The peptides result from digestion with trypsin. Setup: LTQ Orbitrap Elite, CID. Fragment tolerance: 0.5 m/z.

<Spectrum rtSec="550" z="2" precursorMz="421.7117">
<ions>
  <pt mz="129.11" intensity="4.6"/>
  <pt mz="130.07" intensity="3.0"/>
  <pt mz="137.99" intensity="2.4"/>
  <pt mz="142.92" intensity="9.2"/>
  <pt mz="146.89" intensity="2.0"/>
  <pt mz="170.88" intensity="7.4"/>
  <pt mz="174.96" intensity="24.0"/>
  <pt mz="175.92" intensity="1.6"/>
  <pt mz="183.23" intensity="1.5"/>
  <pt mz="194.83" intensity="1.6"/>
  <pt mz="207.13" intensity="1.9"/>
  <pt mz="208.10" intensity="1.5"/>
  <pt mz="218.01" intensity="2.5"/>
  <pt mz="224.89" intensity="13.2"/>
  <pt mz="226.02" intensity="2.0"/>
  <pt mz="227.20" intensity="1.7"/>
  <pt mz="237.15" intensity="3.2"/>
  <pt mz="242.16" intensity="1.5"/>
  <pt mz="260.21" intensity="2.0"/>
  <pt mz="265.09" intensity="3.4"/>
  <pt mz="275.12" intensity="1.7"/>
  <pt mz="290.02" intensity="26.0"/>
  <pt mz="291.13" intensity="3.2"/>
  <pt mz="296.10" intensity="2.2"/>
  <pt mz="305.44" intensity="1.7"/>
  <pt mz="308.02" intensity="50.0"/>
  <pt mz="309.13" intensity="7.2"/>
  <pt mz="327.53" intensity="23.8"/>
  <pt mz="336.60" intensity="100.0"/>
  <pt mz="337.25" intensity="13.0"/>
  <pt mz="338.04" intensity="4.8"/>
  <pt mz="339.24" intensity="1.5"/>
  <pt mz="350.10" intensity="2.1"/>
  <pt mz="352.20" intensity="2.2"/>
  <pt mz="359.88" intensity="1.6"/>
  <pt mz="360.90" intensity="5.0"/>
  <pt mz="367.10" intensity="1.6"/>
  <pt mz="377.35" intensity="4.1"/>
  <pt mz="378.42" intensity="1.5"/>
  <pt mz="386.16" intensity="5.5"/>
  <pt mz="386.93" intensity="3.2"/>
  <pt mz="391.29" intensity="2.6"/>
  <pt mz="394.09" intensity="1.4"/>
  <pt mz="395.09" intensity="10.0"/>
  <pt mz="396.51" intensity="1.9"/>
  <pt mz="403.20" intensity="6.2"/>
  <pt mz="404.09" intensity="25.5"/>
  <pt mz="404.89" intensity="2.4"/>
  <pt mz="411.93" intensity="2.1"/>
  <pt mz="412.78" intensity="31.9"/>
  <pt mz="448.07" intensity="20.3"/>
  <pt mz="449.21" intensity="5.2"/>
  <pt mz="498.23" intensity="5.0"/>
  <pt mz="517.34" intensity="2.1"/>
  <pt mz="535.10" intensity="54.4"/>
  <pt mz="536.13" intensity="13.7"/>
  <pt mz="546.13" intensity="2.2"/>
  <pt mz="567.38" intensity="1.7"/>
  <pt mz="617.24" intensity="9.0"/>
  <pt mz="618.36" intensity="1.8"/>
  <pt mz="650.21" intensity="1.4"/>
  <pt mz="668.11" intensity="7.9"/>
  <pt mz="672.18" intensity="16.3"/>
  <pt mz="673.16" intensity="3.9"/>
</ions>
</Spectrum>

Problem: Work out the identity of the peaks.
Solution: y1 +R at 174.96, y4 +SAD at 448.07, y5 +S at 535.10, y6 +H at 672.18, y6^2 at 336.60, b2 +AV at 170.88, b3 +H at 308.02, b4 +S at 395.09, b7 +SAD at 668.11, y6-H2O^2 at 327.53, a2 at 142.92, y2 or b3-H2O at 290.02, precursor-H2O^2 at 412.78, y4 M+1 at 449.21, y5 M+1 at 536.13, y6 M+1 at 673.16

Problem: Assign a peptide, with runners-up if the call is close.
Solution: AVHSSADR
Posterior probability: 99%

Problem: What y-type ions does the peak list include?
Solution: y1, y4, y5 and y6.

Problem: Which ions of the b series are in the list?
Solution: b2, b3, b4 and b7.

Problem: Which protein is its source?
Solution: Biotin carboxylase (accC, Q8X9B6), residues 30 to 37.